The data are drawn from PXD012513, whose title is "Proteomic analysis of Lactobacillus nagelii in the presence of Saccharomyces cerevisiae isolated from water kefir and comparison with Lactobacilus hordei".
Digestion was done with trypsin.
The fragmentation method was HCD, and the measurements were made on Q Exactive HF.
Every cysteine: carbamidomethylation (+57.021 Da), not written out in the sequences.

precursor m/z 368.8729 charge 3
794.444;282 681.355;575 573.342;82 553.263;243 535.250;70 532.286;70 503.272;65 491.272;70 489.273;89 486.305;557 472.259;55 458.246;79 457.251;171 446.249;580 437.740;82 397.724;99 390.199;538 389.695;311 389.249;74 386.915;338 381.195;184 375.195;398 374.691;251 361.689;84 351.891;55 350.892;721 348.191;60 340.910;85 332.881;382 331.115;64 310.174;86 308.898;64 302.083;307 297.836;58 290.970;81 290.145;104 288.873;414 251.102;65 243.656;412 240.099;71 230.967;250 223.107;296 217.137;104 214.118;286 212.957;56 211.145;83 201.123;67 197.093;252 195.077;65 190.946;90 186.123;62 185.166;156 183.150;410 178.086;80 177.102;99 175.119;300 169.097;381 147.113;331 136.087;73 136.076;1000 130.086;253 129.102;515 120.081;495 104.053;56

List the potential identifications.
- VNPLKENYK: secure

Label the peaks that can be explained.
129.102 y1-H2O; 130.086 y1-NH3; 136.076 immonium Y; 147.113 y1; 186.123 a2; 197.093 b2-NH3; 214.118 b2; 297.836 y7^3; 310.174 y2; 397.724 y6^2; 437.740 y7-NH3^2; 446.249 y7^2; 503.272 y8^2; 535.250 y4-H2O; 553.263 y4; 681.355 y5; 794.444 y6